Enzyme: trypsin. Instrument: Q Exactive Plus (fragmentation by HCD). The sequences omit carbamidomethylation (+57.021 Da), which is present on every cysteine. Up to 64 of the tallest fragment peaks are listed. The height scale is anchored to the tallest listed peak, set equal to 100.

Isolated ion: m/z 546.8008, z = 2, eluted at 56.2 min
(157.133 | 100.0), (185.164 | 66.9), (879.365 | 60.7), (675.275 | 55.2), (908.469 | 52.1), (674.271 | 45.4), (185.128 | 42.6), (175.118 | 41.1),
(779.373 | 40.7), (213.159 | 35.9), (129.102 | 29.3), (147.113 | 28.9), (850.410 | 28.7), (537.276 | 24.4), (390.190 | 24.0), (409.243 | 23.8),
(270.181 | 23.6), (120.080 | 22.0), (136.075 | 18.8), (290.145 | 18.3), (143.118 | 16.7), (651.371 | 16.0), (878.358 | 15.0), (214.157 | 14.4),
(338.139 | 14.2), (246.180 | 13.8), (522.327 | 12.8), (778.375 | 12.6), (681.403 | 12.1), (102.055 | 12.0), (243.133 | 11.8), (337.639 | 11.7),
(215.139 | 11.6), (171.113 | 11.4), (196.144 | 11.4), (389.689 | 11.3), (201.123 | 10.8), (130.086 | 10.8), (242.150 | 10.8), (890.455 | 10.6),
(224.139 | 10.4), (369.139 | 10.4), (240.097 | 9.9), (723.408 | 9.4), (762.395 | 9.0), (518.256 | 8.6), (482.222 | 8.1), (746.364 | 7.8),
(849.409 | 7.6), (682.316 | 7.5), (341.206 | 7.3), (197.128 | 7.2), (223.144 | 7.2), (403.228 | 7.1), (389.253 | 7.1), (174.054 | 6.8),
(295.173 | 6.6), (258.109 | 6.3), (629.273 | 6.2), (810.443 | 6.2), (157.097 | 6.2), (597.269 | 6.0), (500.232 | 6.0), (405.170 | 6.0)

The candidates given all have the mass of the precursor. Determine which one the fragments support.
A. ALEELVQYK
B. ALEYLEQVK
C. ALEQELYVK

Chosen: C (ALEQELYVK). Compare the matched b and y ions: 3 for A, 4 for B and 7 for C.

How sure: 99%
Fragment matches: 102.055 is imm E | 129.102 is y1-18 | 130.086 is y1-17 | 136.075 is imm Y | 147.113 is y1 | 157.133 is a2 | 185.128 is b2 | 246.180 is y2 | 409.243 is y3 | 500.232 is int(LEQE) | 522.327 is y4 | 651.371 is y5 | 762.395 is y6-17 | 890.455 is y7-18 | 908.469 is y7